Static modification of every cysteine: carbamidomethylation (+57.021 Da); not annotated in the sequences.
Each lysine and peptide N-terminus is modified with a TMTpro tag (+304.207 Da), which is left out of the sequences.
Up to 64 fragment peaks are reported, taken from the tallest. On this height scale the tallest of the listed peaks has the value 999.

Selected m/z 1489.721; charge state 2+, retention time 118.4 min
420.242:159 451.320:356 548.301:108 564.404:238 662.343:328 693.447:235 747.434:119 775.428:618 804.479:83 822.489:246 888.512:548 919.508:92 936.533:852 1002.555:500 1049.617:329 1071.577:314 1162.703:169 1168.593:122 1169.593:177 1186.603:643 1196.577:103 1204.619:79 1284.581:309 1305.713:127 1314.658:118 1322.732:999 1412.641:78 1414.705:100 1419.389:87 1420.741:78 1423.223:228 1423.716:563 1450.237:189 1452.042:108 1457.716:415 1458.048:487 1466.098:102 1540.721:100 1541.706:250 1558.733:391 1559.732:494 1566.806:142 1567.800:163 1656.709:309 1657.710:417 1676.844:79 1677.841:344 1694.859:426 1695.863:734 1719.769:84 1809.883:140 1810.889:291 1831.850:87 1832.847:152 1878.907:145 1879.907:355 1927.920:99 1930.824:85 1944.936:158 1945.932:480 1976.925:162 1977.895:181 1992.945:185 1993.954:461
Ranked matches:
- DQNILNS(ph)DQEDCLINEELK [0.99]
Cleavages seen: 17 of 18; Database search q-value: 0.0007; Protein match: U4/U6.U5 tri-snRNP-associated protein 1, putative (PF3D7_0323700, O97303); Location: 172-190; Residues the ladder does not order: E10-D11
Labelled peaks:
y8: 1322.732
y5: 936.533
y11+i: 1695.863
b8-H3PO4: 1186.603
b4: 775.428
b5: 888.512
b6: 1002.555
b11-H3PO4+i: 1559.732
y11: 1694.859
b11+i: 1657.710
b11-H3PO4: 1558.733
y1: 451.320
y11-NH3: 1677.841
y6: 1049.617
b3: 662.343
b7-H3PO4: 1071.577
b8: 1284.581
b11: 1656.709
y12+i: 1810.889
y4: 822.489
y2: 564.404
y3: 693.447
y14-H3PO4: 1992.945
y7: 1162.703
y10+i: 1567.800
b1: 420.242
b14-H3PO4: 1944.936
b13-H3PO4+i: 1832.847
y13-H3PO4: 1878.907
y10: 1566.806
y12: 1809.883
y8-NH3: 1305.713
a4: 747.434
b9-H3PO4: 1314.658
b2: 548.301
y5-NH3: 919.508
b13-H3PO4: 1831.850
y4-H2O: 804.479
y11-H2O: 1676.844
b9: 1412.641
y9-NH3: 1420.741

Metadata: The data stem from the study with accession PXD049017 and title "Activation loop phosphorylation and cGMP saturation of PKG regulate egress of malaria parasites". Taxonomy: Plasmodium falciparum 3D7. Sample details: strain: 3D7; material: schizonts; treatment: compound 2 for 2 h then washout for 15 min; extract: phosphopeptides (SMOAC TiO2 and Fe-NTA), high pH reversed-phase fraction; tmt mix: PKG-GFP control, pkg T695A and pkg T695E lines (rapamycin treated), 3 biological x 2 technical replicates; fraction: 4. Enzyme: trypsin. Fragment spectra were generated by CID and measured on Orbitrap Eclipse.